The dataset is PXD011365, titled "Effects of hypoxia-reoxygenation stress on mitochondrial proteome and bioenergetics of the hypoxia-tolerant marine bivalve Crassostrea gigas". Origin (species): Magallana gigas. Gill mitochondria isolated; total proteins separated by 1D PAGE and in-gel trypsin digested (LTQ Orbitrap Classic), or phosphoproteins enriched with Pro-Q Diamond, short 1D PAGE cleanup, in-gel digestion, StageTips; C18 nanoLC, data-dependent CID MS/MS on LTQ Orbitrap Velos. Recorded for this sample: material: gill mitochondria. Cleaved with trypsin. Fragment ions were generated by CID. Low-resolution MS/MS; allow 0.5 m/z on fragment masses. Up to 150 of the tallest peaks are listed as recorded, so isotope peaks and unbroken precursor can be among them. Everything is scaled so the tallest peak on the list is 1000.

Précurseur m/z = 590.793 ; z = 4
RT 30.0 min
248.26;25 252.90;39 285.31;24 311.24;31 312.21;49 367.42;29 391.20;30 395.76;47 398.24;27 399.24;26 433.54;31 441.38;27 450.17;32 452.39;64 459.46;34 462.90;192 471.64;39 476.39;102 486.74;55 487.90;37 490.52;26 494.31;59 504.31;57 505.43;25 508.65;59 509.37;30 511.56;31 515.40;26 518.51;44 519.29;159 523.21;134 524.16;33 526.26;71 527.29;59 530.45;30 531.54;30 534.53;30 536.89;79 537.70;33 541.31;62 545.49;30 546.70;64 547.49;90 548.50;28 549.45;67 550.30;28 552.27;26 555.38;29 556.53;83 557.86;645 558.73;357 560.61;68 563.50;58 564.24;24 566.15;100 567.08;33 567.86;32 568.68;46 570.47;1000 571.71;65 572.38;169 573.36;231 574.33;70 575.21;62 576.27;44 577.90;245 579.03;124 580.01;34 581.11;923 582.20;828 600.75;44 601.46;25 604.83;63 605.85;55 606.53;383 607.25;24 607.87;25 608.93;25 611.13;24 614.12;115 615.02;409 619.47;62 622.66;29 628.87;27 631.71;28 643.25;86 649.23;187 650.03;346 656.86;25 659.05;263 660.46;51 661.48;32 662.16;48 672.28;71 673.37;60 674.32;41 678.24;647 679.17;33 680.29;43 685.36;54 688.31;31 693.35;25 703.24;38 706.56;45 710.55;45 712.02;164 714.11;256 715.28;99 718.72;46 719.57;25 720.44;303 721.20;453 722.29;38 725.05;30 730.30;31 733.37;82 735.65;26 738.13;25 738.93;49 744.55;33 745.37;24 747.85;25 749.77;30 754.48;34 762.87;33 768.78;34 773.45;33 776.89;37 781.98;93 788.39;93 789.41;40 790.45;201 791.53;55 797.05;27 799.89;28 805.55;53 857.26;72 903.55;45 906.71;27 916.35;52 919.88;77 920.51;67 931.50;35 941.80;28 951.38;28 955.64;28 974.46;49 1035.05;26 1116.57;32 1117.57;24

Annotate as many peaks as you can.
| m/z | ion |
|---|---|
| 504.31 | y5 |
| 733.37 | y7 +ND |
| 790.45 | y8 +G |
| 903.55 | y9 +L |
| 557.86 | y11++ +PN |
| 650.03 | y13++ +AL |
| 714.11 | y15++ +GA |
| 476.39 | y15+++ |
| 519.29 | y16+++ +K |
| 606.53 | y18+++ +M[Oxidation]D |
| 649.23 | y19+++ +Q |
| 678.24 | y20+++ +S |
| 721.20 | y21+++ +E |
| 788.39 | b7-H2O |
| 720.44 | b14-H2O++ |
| 505.43 | y5 isotope |
| 789.41 | b7-H2O isotope |
| 791.53 | y8 isotope |

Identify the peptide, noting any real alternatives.
- QAESQM[Oxidation]DKGAALPNLGNDAASKK (almost certain)